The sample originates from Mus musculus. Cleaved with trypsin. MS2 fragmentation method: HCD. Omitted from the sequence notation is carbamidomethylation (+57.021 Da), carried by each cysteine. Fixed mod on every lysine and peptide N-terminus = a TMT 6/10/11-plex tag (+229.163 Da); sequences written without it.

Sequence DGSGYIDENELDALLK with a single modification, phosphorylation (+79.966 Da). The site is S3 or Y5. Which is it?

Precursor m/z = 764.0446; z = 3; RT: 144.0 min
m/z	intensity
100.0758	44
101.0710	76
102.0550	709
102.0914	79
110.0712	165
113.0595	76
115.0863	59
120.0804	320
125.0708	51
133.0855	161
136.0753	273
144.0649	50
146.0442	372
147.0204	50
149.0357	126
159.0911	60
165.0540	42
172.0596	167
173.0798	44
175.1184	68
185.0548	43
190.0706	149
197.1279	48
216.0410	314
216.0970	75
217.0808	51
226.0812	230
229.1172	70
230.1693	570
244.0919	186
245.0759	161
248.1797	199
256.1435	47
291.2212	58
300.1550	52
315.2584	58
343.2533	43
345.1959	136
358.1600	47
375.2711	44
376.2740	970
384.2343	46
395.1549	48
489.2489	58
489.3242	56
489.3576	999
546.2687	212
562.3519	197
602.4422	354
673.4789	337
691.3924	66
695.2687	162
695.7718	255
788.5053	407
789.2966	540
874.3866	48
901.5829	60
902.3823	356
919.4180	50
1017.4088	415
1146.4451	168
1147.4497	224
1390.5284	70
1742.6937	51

Compatible with b3 at 489.2489 and b4 at 546.2687: Y5. Not compatible: S3. site: Y5 | peptide: DGSGY[Phospho]IDENELDALLK.

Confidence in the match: 99%
Labelled peaks: y1 at 376.2740, y2 at 489.3576, y3 at 602.4422, y4 at 673.4789, y5 at 788.5053, y6 at 901.5829, b1 at 345.1959, b3 at 489.2489, b4 at 546.2687, b5 at 789.2966, b6 at 902.3823, b7 at 1017.4088, b8 at 1146.4451, a6 at 874.3866, int EN-CO at 216.0970, int DE-CO at 217.0808, int EN-H2O at 226.0812, int ID at 229.1172, int EN at 244.0919, int DE at 245.0759, int LDA at 300.1550, int IDE at 358.1600, immonium E at 102.0550, immonium Y at 136.0753, immonium Y(ph) at 216.0410, cleaved tag at 230.1693, b8+i at 1147.4497